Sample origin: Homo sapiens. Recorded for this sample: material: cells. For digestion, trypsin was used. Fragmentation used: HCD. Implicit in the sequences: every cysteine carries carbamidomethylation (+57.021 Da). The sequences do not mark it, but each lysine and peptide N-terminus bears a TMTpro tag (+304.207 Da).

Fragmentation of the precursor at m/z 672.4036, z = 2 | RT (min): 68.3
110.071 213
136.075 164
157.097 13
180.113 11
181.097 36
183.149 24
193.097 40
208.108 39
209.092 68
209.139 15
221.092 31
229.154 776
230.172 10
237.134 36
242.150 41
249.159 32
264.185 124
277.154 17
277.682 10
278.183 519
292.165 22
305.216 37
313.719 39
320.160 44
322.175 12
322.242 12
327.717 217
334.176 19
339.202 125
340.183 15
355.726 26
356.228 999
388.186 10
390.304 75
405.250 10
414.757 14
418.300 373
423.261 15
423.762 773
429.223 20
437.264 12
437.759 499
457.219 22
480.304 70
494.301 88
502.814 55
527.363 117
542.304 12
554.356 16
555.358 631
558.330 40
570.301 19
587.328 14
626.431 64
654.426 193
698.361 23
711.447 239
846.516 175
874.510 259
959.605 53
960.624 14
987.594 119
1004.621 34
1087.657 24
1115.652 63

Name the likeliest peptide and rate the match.
1) LHVGYLQPL | high

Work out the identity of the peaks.
110.071 → imm. H
136.075 → imm. Y
157.097 → VG internal
193.097 → GY-CO internal
209.139 → HV-CO internal
221.092 → GY internal
229.154 → y2
237.134 → HV internal
242.150 → LQ internal
249.159 → YL-CO internal
277.154 → YL internal
305.216 → cleaved tag
320.160 → VGY internal
334.176 → GYL internal
339.202 → y3-H2O
340.183 → y3-NH3
356.228 → b4 2+
390.304 → a1
418.300 → b1
437.759 → b5 2+
457.219 → HVGY internal
494.301 → b6 2+
527.363 → a2
555.358 → b2
558.330 → b7 2+
626.431 → a3
654.426 → b3
711.447 → b4
846.516 → a5
874.510 → b5
959.605 → a6
987.594 → b6
1087.657 → a7
1115.652 → b7

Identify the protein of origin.
Sodium/potassium-transporting ATPase subunit beta-3 (ATP1B3, P54709), residues 222 to 230.

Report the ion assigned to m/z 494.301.
m/z 494.301, ion b6 2+, the first 6 residues (LHVGYL), charge 2+.